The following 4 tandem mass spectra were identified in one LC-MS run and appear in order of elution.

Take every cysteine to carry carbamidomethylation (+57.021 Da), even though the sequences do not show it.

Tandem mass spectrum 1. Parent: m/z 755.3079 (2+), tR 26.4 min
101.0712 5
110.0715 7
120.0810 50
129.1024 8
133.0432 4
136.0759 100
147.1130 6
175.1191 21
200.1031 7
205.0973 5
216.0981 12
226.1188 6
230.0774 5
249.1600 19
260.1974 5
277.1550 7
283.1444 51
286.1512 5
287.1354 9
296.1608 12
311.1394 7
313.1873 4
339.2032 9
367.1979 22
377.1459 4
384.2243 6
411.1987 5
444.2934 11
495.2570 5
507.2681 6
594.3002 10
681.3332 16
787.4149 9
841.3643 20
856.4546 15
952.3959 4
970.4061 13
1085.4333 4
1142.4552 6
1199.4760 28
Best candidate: YFGGDECSSGFQR, almost certain
Fragment assignments: 101.0712 = Imm-Q | 120.0810 = Imm-F | 133.0432 = Imm-C(cam) | 136.0759 = Imm-Y | 175.1191 = y1 | 205.0973 = int(FG) | 230.0774 = int(GGD) | 283.1444 = a2 | 286.1512 = y2-NH3 | 311.1394 = b2 | 377.1459 = int(FGGD) | 507.2681 = y4 | 594.3002 = y5 | 681.3332 = y6 | 841.3643 = y7 | 952.3959 = y8-H2O | 970.4061 = y8 | 1085.4333 = y9 | 1142.4552 = y10 | 1199.4760 = y11

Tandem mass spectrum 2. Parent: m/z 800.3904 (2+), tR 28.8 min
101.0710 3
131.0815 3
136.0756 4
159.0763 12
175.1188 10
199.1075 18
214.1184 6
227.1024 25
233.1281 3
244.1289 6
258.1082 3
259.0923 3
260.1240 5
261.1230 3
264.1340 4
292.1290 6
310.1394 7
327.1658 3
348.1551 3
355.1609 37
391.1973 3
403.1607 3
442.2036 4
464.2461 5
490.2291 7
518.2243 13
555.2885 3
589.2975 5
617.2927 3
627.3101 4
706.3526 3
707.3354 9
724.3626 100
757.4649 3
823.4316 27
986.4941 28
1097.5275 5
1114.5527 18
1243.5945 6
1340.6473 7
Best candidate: TGTPEQYVPYSTTR, almost certain
Fragment assignments: 101.0710 = Imm-Q | 131.0815 = a2 | 136.0756 = Imm-Y | 159.0763 = b2 | 175.1188 = y1 | 199.1075 = int(TP) | 227.1024 = int(PE) | 233.1281 = int(PY-CO) | 258.1082 = int(EQ) | 260.1240 = b3 | 261.1230 = int(PY) | 264.1340 = int(QY-CO) | 292.1290 = int(QY) | 348.1551 = int(PYS) | 355.1609 = int(PEQ) | 391.1973 = int(QYV) | 464.2461 = y4 | 518.2243 = int(PEQY) | 617.2927 = int(PEQYV) | 627.3101 = y5 | 706.3526 = y6-H2O | 707.3354 = y6-NH3 | 724.3626 = y6 | 823.4316 = y7 | 986.4941 = y8 | 1097.5275 = y9-NH3 | 1114.5527 = y9 | 1243.5945 = y10 | 1340.6473 = y11

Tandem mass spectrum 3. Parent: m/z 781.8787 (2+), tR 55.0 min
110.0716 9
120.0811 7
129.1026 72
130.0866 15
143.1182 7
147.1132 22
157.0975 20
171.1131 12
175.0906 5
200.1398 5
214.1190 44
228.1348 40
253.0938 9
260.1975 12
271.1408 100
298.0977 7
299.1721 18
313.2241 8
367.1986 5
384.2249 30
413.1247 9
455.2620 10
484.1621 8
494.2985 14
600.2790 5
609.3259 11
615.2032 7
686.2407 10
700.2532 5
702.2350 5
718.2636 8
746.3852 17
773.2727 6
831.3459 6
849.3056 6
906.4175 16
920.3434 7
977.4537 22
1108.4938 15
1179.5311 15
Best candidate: [+43.0058]-IGGLAMACHDSFLK, almost certain
Fragment assignments: 110.0716 = Imm-H | 120.0811 = Imm-F | 129.1026 = a1 | 130.0866 = y1-NH3 | 143.1182 = int(GL-CO) | 147.1132 = y1 | 157.0975 = b1 | 171.1131 = int(GL) | 214.1190 = b2 | 228.1348 = int(GGL) | 253.0938 = int(HD) | 260.1975 = y2 | 271.1408 = b3 | 298.0977 = int(CH) | 299.1721 = int(GGLA) | 384.2249 = b4 | 413.1247 = int(CHD) | 455.2620 = b5 | 484.1621 = int(ACHD) | 494.2985 = y4 | 609.3259 = y5 | 746.3852 = y6 | 906.4175 = y7 | 977.4537 = y8 | 1108.4938 = y9 | 1179.5311 = y10

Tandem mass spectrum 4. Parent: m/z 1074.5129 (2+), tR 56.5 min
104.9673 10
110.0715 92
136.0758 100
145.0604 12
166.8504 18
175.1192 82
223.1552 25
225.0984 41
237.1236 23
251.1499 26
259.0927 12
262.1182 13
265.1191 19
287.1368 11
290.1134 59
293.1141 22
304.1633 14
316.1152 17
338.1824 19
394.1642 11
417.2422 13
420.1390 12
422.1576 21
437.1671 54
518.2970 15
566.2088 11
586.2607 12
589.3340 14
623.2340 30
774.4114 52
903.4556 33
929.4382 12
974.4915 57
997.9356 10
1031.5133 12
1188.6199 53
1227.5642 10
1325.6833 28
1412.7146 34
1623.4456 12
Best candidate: [+43.0058]-TYEEGLSHLTAEGQATLER, almost certain
Fragment assignments: 110.0715 = Imm-H | 136.0758 = Imm-Y | 145.0604 = b1 | 175.1192 = y1 | 223.1552 = int(HL-CO) | 225.0984 = int(SH) | 251.1499 = int(HL) | 259.0927 = int(EE) | 265.1191 = int(YE-CO) | 287.1368 = y2-NH3 | 290.1134 = b2-H2O | 293.1141 = int(YE) | 304.1633 = y2 | 316.1152 = int(EEG) | 338.1824 = int(LSH) | 417.2422 = y3 | 422.1576 = int(YEE) | 437.1671 = b3 | 518.2970 = y4 | 566.2088 = b4 | 589.3340 = y5 | 623.2340 = b5 | 774.4114 = y7 | 903.4556 = y8 | 974.4915 = y9 | 1188.6199 = y11 | 1227.5642 = b11-H2O | 1325.6833 = y12 | 1412.7146 = y13

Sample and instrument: Organism(s): Homo sapiens. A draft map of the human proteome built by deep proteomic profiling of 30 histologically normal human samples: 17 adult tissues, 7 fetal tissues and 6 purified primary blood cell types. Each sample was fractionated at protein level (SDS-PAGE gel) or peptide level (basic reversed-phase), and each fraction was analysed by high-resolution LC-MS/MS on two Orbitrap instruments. Experimental condition: clinical group: histologically normal; time: adult; material: monocytes; extract: basic reversed-phase peptide fractionation; method: basic reversed-phase fractionation, LTQ Orbitrap Velos; fraction: 16. Peptides were fragmented with HCD.